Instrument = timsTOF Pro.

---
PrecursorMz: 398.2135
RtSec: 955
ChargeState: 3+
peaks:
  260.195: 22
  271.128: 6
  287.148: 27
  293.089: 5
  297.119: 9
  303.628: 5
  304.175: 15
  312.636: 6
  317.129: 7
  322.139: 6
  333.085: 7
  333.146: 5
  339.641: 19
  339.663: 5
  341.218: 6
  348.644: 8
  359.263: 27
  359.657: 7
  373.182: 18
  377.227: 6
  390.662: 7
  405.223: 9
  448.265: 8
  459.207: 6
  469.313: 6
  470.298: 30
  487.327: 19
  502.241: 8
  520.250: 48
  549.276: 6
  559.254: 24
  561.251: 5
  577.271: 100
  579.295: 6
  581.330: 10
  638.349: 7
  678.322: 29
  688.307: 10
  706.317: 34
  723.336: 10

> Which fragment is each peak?
260.195: y2, 287.148: b2-NH3, 304.175: b2, 341.218: int QVL, 359.263: y3, 373.182: int RTD, 377.227: a3, 405.223: b3, 469.313: y4-H2O, 470.298: y4-NH3, 487.327: y4, 502.241: b4-H2O, 520.250: b4, 549.276: a5, 559.254: b5-H2O, 577.271: b5, 678.322: a6, 688.307: b6-H2O, 706.317: b6

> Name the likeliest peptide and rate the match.
FRTDGEQVLK, near certain

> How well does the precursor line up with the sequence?
The calculated m/z is 398.2155, so the error is -5.1 ppm.

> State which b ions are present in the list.
b2, b3, b4, b5 and b6.

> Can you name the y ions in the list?
y2, y3 and y4.